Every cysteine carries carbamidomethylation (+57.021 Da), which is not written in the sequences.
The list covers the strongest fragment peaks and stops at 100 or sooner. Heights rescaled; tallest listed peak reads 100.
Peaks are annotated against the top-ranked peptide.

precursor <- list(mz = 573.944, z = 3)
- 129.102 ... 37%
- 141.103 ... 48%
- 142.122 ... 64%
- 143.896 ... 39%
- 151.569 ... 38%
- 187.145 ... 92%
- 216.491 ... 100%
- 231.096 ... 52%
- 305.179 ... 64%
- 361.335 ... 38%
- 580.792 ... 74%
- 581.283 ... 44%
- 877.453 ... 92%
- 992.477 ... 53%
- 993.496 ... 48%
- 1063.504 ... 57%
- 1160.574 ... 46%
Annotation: y3 +TGK = 305.179, y8 = 877.453, y9 +N(deam) = 992.477, y10 +A = 1063.504, y11 +P = 1160.574, y11^2+ = 580.792, y1-H2O = 129.102, a2 = 187.145, internal-TE = 231.096
Sequence: ITTEDPAN(deam)GFRPDTGK - 90%
Modifications: deamidation on N8
Monoisotopic mass: 1718.8111 Da
Share of listed intensity explained: 58%
Protein match: Pyruvate carboxylase (KXV57_001557, A0A8H4IDC9)
Protein positions: 385-400
Species: Aspergillus fumigatus
Measured neutral mass: 1718.810 Da
Residues the ladder does not order: I1-D5, G9-D13, T14-K16

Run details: Source organism: Aspergillus fumigatus CEA10. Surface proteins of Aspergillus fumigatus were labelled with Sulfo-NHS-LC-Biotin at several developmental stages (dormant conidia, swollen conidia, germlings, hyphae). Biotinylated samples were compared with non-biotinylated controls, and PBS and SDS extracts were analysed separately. Surface biotinylation, bead disruption, PBS then SDS extraction, streptavidin enrichment, trypsin/Lys-C digestion, nanoLC Q Exactive HF data-dependent MS2 (Top15), two analytical replicates. Proteins were cut into peptides with trypsin. The peptides were measured on Q Exactive HF.